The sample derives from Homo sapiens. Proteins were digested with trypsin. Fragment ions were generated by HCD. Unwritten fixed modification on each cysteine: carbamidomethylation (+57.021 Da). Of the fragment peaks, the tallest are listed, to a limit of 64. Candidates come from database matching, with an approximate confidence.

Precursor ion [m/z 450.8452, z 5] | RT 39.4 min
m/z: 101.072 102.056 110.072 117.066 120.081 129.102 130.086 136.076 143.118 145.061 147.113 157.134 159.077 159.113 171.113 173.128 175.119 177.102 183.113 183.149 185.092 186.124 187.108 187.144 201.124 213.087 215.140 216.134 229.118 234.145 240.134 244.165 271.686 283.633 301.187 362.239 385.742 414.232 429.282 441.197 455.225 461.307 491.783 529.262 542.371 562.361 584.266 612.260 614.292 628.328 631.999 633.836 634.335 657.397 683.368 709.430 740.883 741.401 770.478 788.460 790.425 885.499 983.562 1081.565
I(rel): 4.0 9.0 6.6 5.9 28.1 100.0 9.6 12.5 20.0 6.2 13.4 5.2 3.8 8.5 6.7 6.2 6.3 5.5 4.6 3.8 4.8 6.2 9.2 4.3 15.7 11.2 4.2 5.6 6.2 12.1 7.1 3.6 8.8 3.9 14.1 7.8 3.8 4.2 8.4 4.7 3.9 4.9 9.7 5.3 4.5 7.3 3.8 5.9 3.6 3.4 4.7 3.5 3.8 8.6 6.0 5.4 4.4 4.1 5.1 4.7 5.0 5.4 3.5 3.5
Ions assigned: [(147.113, "y_1 +K"), (234.145, "y_2 +S"), (362.239, "y_3 +K"), (461.307, "y_4 +V"), (562.361, "y_5 +T"), (709.430, "y_6 +F"), (1081.565, "y_9 +DQE"), (633.836, "y_11²⁺ +GK"), (683.368, "y_12²⁺ +V"), (740.883, "y_13²⁺ +D"), (790.425, "y_14²⁺ +V"), (631.999, "y_17³⁺ +GEK"), (187.108, "b_2 +VS"), (414.232, "b_5 +GLG"), (129.102, "y_1-H2O"), (130.086, "y_1-NH3"), (634.335, "b_13-NH3²⁺"), (159.113, "a_2"), (216.134, "a_3"), (101.072, "imm(Q)"), (102.056, "imm(E)"), (120.081, "imm(F)")]
Proposed peptide: VSGLGEKVDVGKDQEFTVKSK, 0.99
Formula: C98H164N26O34
Calculated monoisotopic mass: 2249.1903 Da
Error: -0.3 ppm
Explained intensity: 49%
Protein's organism: Homo sapiens
Observed mass: 2249.190 Da
Order taken from the database: V1-S2, G3-L4, E6-K7, G11-K12, D13-E15